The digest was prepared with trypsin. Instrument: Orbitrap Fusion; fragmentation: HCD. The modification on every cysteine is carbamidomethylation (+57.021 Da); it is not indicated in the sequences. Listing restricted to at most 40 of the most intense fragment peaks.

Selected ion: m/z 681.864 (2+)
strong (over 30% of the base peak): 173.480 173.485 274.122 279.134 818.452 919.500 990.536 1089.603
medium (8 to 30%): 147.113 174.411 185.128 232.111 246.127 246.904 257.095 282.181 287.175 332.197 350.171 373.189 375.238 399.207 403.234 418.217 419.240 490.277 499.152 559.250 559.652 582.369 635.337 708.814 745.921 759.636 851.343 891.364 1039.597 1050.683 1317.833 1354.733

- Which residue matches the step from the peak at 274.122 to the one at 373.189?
  It works out to 99.067, which fits valine (V) (residue mass 99.068).

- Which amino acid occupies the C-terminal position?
  Arginine, symbol R.

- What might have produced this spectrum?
  ICVATGTGIAPFR
Posterior probability: 99%

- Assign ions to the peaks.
  a2 = 246.13, b2 = 274.12, int(IAP) = 282.18, b3 = 373.19, y3 = 419.24, y4 = 490.28, y8 = 818.45, y9 = 919.50, y10 = 990.54, y11 = 1089.60

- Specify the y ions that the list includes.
  y3, y4, y8, y9, y10 and y11.